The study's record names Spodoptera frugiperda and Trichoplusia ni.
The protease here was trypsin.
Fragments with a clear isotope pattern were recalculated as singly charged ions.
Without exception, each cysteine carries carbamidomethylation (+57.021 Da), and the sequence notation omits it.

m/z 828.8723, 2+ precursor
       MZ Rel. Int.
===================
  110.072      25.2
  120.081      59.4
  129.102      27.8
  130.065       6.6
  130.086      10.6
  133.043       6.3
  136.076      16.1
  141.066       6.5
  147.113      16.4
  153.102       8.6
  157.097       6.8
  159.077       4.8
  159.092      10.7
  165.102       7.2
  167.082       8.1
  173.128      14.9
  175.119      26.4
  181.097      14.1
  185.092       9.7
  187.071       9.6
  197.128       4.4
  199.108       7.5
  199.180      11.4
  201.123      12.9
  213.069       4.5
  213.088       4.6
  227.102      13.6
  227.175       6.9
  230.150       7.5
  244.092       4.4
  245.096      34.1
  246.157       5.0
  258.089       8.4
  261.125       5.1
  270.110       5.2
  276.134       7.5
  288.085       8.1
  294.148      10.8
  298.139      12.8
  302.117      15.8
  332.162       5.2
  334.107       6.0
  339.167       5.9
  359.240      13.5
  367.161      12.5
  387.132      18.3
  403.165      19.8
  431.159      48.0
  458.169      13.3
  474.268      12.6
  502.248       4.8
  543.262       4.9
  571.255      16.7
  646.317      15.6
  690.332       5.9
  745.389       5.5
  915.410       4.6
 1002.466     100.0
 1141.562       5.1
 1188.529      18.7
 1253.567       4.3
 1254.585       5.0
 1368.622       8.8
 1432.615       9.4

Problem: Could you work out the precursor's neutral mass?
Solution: 1655.730 Da = 2 × (m/z − 1.00728).

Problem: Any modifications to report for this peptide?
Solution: Yes, namely cyclisation to pyroglutamate on the N-terminus and oxidation on M4.

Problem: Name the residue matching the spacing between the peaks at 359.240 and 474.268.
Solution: For a gap of 115.028, the match is aspartate (D), with residue mass 115.027.

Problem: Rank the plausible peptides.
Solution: (-17.03)-QIPM(+15.99)GEPCVGDDIAR, high

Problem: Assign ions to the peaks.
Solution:
175.119 → y1
246.157 → y2
359.240 → y3
474.268 → y4
646.317 → y6
745.389 → y7
1002.466 → y9
1188.529 → y11
1432.615 → y13
1368.622 → y13-CH4SO
197.128 → a2
288.085 → internal-GDD
302.117 → internal-PM(+15.99)G
334.107 → internal-M(+15.99)GE
387.132 → internal-EPC
431.159 → internal-PM(+15.99)GE
133.043 → immonium C(cam)